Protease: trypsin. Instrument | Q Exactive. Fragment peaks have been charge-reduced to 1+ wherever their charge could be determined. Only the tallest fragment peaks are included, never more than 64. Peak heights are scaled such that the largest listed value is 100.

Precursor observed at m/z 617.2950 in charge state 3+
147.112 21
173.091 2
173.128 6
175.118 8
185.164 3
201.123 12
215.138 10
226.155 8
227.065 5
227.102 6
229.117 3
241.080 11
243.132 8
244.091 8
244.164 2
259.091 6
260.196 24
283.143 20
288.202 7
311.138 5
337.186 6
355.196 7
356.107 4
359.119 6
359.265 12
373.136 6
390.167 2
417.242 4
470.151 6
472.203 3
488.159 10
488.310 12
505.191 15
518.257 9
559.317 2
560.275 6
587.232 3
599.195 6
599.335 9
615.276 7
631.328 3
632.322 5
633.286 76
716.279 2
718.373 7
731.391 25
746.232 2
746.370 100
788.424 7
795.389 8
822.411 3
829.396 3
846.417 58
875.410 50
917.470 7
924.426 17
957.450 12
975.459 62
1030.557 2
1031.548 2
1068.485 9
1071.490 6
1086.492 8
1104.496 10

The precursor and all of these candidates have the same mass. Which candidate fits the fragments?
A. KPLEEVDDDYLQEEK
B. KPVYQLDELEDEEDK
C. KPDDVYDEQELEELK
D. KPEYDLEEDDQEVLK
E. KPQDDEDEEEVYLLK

D

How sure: high
Ion assignments:
- 746.370: b6
- 633.286: b5
- 975.459: y8
- 846.417: y7
- 875.410: b7
- 731.391: y6
- 260.196: y2
- 147.112: y1
- 505.191: int PEYD
- 957.450: y8-H2O
- 488.310: y4
- 359.265: y3
- 201.123: int DL-CO
- 241.080: int EE-H2O
- 488.159: int EDDQ
- 1104.496: y9
- 215.138: int LE-CO
- 599.335: y5-NH3
- 518.257: b4
- 243.132: int LE
- 1086.492: y9-H2O
- 226.155: b2
- 244.091: int DQ
- 355.196: b3
- 615.276: b5-H2O
- 718.373: a6
- 259.091: int EE
- 227.102: int PE
- 337.186: b3-H2O
- 359.119: int DDQ
- 373.136: int DQE
- 229.117: int DL
- 829.396: y7-NH3
- 472.203: int DQEV
- 390.167: int PEY